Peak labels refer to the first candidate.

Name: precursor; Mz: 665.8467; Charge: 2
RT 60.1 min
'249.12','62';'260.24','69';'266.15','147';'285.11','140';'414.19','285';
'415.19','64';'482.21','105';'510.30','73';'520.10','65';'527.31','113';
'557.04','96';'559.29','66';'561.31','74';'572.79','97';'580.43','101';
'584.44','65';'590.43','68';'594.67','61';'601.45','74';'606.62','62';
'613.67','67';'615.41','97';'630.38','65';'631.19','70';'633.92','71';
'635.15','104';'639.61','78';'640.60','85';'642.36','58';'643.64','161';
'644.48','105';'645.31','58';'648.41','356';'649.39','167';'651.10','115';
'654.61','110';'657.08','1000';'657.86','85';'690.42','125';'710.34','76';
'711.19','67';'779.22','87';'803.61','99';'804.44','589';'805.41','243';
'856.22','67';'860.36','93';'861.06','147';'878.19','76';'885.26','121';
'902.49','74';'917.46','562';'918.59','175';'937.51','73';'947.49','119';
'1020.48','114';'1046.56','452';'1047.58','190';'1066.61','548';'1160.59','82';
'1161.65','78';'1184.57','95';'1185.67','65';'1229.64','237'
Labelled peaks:
m/z 260.24: y2
m/z 561.31: y5
m/z 690.42: y6
m/z 804.44: y7
m/z 917.46: y8
m/z 1046.56: y9
m/z 1160.59: y10
m/z 285.11: b2
m/z 414.19: b3
m/z 527.31: b4
m/z 885.26: b7
m/z 1184.57: b10
m/z 510.30: b4-NH3
m/z 657.08: precursor-H2O++
m/z 415.19: b3 13C
m/z 805.41: y7 13C
m/z 918.59: y8 13C
m/z 1047.58: y9 13C
m/z 1185.67: b10 13C
Best hit: (cam)-LNEINEDSVIK 75%

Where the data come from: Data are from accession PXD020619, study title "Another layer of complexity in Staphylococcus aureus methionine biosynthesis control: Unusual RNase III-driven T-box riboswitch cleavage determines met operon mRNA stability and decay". In terms of species, the sample is from Staphylococcus aureus subsp. aureus str. Newman. Sample conditions: strain: Newman; material: cells; medium: chemically defined medium without methionine; treatment: methionine addition after methionine deprivation; dose: 10 mM methionine; time: 60 min after methionine addition; method: Orbitrap Elite, label-free. Enzyme: trypsin. Tandem mass spectra were obtained by CID. Fragments were measured at unit resolution, so match them within 0.5 m/z.